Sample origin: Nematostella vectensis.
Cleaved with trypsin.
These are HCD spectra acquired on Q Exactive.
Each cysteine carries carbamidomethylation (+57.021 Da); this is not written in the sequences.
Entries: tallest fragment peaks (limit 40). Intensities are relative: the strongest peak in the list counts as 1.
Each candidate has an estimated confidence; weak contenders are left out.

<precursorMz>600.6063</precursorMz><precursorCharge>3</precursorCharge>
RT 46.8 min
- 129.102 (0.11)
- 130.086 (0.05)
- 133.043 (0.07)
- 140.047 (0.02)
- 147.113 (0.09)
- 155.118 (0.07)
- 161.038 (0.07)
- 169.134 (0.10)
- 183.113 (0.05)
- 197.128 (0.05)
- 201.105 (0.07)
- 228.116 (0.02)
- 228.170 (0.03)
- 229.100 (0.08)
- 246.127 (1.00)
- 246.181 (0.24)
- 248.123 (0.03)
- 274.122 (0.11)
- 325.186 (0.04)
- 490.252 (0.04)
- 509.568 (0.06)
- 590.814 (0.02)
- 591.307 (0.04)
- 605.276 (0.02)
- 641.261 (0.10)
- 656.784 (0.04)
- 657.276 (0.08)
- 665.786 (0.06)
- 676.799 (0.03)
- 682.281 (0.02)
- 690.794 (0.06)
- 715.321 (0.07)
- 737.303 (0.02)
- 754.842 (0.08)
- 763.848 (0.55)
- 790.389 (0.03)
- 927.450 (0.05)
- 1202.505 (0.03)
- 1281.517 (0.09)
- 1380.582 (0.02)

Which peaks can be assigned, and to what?
m/z 147.113: y1
m/z 246.181: y2
m/z 490.252: y4
m/z 605.276: y5
m/z 790.389: y7
m/z 927.450: y8
m/z 1202.505: y10
m/z 665.786: y11^2
m/z 715.321: y12^2
m/z 763.848: y13^2
m/z 509.568: y13^3
m/z 274.122: b2
m/z 129.102: y1-H2O
m/z 130.086: y1-NH3
m/z 228.170: y2-H2O
m/z 656.784: y11-H2O^2
m/z 657.276: y11-NH3^2
m/z 754.842: y13-H2O^2
m/z 133.043: a1
m/z 246.127: a2
m/z 169.134: internal PV-CO
m/z 197.128: internal PV
m/z 325.186: internal PVQ
m/z 737.303: internal PVQCDH

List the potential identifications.
1) CIPVQCDHGKDEDVK (99%)